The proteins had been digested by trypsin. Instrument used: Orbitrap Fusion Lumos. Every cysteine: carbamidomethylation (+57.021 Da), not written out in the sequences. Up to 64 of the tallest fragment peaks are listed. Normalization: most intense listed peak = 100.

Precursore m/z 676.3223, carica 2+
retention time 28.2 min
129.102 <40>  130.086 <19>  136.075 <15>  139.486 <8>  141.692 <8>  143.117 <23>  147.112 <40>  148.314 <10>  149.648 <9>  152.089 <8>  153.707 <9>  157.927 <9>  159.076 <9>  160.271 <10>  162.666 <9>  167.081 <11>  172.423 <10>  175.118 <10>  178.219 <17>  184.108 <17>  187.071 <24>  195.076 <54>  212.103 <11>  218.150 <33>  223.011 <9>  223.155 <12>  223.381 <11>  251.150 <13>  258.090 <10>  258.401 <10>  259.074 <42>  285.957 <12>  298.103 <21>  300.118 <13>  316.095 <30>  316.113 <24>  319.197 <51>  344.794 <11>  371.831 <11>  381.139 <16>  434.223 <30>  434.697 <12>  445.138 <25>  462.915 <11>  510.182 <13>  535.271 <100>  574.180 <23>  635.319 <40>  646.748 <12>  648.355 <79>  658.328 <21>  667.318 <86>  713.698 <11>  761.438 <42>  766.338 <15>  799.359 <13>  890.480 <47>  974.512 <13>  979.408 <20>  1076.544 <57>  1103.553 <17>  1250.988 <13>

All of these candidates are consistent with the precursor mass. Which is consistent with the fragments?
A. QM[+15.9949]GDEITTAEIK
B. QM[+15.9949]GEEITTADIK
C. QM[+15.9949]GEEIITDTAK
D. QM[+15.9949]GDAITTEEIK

Candidate C.

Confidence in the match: confident
Peak annotations:
129.10  y1-H2O
130.09  y1-NH3
147.11  y1
159.08  internal GE-CO
187.07  internal GE
212.10  b2-CH4SO
218.15  y2
258.09  b2-H2O
259.07  b2-NH3
298.10  internal GEE-H2O
316.10  b3-NH3
316.11  internal GEE
319.20  y3
434.22  y4
445.14  b4-NH3
535.27  y5
574.18  b5-NH3
648.36  y6
667.32  prec-H2O²⁺
761.44  y7
799.36  b7-H2O
890.48  y8
1076.54  y10